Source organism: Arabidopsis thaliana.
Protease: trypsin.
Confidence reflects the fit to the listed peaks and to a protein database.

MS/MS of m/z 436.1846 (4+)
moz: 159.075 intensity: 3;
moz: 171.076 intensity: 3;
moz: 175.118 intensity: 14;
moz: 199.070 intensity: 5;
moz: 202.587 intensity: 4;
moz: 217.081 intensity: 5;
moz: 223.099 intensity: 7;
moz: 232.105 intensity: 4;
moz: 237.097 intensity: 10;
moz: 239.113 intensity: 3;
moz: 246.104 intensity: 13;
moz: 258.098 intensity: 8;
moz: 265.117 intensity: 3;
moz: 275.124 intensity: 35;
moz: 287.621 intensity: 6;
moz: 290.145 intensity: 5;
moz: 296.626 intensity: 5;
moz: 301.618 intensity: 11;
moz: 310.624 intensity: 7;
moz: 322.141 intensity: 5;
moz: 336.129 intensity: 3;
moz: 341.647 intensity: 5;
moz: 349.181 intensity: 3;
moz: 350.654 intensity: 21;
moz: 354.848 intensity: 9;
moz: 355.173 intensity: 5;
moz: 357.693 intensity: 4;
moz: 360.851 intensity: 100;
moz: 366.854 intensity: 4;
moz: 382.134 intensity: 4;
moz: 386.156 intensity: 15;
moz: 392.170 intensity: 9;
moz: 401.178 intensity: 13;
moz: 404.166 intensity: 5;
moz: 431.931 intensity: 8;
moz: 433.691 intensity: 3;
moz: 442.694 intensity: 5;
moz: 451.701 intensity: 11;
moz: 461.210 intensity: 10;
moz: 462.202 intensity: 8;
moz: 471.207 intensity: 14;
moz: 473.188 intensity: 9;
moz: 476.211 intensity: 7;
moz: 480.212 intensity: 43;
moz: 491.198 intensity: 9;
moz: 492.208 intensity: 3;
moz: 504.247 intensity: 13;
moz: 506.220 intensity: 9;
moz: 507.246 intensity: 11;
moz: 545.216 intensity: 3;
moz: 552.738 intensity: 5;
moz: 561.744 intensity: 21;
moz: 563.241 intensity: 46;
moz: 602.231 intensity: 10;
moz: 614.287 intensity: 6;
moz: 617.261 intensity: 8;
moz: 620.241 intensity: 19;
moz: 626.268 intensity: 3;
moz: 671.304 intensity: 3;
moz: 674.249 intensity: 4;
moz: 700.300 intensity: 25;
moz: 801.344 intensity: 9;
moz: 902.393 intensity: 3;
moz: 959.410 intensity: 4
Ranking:
  HHESEYGTTHSE(cam)DR [80%]
Measured neutral mass: 1740.709 Da
Ions assigned: y4+ at 563.24, y8++ at 480.21, b2+ at 275.12, y5+ at 700.30, y5++ at 350.65, y9++ at 561.74, b5+ at 620.24, b3-H2O+ at 386.16, y8-H2O++ at 471.21, y1+ at 175.12, y6++ at 401.18, b4++ at 246.10, y7++ at 451.70, b5-H2O++ at 301.62, b5-H2O+ at 602.23, b4-H2O++ at 237.10, b4+ at 491.20, y6-H2O++ at 392.17, b4-H2O+ at 473.19, y6+ at 801.34, y10-H2O++ at 617.26, parent-NH3++++ at 431.93, b5++ at 310.62, y3+ at 476.21, int(YGT) at 322.14, int(ES-H2O) at 199.07, y5-H2O++ at 341.65, y2+ at 290.15, int(ES) at 217.08, b3+ at 404.17, y9-H2O++ at 552.74, y7-H2O++ at 442.69, y8+ at 959.41, b3++ at 202.59, int(TH) at 239.11, y7+ at 902.39, int(GT) at 159.08, y10++ at 626.27